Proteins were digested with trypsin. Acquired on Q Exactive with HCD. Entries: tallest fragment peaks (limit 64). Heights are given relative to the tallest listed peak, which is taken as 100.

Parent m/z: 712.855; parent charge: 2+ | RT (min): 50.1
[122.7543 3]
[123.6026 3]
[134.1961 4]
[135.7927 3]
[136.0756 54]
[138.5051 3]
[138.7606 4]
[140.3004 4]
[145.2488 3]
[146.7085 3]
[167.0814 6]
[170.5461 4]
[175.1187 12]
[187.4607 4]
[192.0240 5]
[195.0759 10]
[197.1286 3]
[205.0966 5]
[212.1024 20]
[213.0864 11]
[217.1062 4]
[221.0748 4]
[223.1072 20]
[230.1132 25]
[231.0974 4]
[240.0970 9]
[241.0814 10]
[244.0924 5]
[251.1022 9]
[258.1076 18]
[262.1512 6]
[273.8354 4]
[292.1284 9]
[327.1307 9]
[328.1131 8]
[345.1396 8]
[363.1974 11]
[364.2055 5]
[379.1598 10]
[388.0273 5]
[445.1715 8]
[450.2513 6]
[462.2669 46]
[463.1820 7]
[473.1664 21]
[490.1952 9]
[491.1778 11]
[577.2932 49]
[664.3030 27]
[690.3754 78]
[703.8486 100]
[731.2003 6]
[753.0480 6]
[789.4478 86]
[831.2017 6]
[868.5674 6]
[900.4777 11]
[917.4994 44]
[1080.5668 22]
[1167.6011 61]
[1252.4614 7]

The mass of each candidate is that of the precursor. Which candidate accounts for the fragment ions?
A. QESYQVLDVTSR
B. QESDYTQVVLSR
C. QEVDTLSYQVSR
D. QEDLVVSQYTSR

Option A, QESYQVLDVTSR.

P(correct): 99%
Fragment assignments: imm Y at 136.0756 | y1 at 175.1187 | internal-SY-CO at 223.1072 | a2 at 230.1132 | b2-H2O at 240.0970 | b2-NH3 at 241.0814 | internal-SY at 251.1022 | b2 at 258.1076 | y2 at 262.1512 | internal-YQ at 292.1284 | b3-H2O at 327.1307 | b3-NH3 at 328.1131 | b3 at 345.1396 | y3 at 363.1974 | internal-SYQ at 379.1598 | y8-H2O++ at 450.2513 | y4 at 462.2669 | b4-H2O at 490.1952 | b4-NH3 at 491.1778 | y5 at 577.2932 | y6 at 690.3754 | parent-H2O++ at 703.8486 | y7 at 789.4478 | y8-NH3 at 900.4777 | y8 at 917.4994 | y9 at 1080.5668 | y10 at 1167.6011